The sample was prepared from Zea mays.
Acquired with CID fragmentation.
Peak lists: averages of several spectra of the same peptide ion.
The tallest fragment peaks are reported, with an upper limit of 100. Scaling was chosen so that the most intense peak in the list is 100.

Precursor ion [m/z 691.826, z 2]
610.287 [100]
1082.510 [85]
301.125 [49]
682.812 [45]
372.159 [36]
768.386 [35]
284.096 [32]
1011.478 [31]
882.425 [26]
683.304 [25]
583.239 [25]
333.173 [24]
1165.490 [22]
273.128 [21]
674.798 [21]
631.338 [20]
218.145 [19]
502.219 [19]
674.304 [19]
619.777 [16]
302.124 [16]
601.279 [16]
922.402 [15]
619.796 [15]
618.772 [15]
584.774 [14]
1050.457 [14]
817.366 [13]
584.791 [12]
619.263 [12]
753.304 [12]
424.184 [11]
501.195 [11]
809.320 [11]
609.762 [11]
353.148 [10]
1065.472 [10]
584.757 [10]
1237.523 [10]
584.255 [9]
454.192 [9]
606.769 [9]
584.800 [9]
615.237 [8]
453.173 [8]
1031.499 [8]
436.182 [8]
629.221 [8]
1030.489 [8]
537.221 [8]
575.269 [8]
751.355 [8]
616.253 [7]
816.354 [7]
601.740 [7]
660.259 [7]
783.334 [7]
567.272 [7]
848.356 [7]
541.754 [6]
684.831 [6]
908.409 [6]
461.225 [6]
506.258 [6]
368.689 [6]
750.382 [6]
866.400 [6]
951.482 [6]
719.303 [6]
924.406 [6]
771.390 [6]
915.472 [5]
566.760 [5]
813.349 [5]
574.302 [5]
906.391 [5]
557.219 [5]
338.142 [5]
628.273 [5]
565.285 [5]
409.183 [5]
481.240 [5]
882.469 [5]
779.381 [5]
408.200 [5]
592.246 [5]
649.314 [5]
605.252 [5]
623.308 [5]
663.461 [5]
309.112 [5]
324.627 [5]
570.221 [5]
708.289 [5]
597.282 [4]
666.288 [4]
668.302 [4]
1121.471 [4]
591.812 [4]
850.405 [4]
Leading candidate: YHAENHGLQDAK
Posterior probability: 99%
Molecular formula: C59H87N19O20 | Stretches of unproven order: none
Fragment annotation:
218.145,y2
273.128,a2
301.125,b2
302.124,b2 iso1
333.173,y3
338.142,int HAE
372.159,b3
461.225,y4
501.195,b4
541.754,y10^2
574.302,y5
583.239,b10^2
601.279,y11-H2O^2
609.762,b11-H2O^2
610.287,y11^2
615.237,b5
618.772,b11^2
619.263,b11^2 iso1
631.338,y6
682.812,precursor-H2O^2
683.304,precursor-NH3^2
750.382,y7-H2O
751.355,y7-NH3
768.386,y7
809.320,b7
882.425,y8
922.402,b8
1011.478,y9
1050.457,b9
1065.472,y10-NH3
1082.510,y10
1165.490,b10